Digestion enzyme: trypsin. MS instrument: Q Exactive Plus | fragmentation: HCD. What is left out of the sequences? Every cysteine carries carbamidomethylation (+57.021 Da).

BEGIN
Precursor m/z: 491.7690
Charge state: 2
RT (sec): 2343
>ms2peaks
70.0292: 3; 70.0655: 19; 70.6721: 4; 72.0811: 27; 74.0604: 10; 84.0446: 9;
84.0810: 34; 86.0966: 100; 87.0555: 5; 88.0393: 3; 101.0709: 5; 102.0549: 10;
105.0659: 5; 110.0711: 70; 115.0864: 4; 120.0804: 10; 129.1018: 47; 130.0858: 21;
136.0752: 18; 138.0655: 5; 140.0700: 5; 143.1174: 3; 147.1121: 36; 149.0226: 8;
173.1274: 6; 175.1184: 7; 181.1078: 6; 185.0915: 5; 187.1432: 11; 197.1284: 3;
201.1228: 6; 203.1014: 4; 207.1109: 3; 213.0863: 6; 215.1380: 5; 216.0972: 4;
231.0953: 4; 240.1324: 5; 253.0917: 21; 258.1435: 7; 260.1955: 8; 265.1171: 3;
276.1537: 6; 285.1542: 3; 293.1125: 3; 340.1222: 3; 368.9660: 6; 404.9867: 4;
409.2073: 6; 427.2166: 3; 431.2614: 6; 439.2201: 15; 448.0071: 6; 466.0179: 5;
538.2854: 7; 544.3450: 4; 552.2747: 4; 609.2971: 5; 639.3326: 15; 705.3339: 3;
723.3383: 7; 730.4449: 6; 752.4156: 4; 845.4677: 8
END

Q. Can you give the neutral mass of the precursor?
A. 981.523 Da, calculated as (m/z − 1.00728) × 2.

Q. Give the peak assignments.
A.
  147.1121 y1 +K
  260.1955 y2 +L
  431.2614 y4 +GN
  544.3450 y5 +L
  730.4449 y7 +SV
  845.4677 y8 +D
  253.0917 b2 +HD
  340.1222 b3 +S
  552.2747 b5 +VL
  609.2971 b6 +G
  723.3383 b7 +N
  129.1018 y1-H2O
  130.0858 y1-NH3
  705.3339 b7-H2O
  285.1542 internal LGN
  72.0811 Imm-V
  84.0810 Imm-K-NH3
  86.0966 Imm-L/I
  87.0555 Imm-N
  88.0393 Imm-D
  110.0711 Imm-H

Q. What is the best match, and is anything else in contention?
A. HDSVLGNLK
Reliability: secure, 99%

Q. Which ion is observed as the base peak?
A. For m/z 86.0966, the assignment is Imm-L/I: the immonium ion of leucine or isoleucine.

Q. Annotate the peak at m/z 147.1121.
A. m/z 147.1121, ion y1, the last residue (K), charge 1+.

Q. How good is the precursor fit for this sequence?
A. Referenced to the computed m/z of 491.7694, the error is -0.9 ppm.